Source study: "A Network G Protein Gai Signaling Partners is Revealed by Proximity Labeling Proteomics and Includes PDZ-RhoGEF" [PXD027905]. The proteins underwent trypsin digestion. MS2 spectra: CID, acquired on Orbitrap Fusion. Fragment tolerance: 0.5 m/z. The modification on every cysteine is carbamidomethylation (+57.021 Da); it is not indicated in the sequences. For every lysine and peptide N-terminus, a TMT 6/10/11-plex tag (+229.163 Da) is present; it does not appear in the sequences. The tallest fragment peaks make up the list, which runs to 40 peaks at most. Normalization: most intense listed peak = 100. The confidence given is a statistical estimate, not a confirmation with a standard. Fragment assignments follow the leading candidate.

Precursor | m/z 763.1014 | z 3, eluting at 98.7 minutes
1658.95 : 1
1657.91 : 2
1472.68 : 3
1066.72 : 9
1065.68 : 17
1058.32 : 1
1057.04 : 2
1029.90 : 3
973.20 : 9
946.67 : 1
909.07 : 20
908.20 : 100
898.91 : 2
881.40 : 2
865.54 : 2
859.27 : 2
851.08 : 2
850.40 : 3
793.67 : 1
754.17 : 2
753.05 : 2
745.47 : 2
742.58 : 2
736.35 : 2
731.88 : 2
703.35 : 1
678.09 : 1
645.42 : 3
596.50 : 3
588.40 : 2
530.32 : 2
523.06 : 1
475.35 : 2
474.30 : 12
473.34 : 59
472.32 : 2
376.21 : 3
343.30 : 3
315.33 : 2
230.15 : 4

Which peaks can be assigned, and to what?
376.21 -> y1; 473.34 -> y2; 588.40 -> y3; 596.50 -> y6++; 865.54 -> y12++; 973.20 -> y14++; 343.30 -> b1; 850.40 -> b12++; 908.20 -> b13++; 315.33 -> a1; 474.30 -> y2 M+1

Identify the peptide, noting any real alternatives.
ISQGSSGSYFVKDPK (prob. 99%)

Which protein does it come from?
Phosphatidylinositol 4-kinase type 2-beta (PI4K2B, Q8TCG2), residues 126 to 140.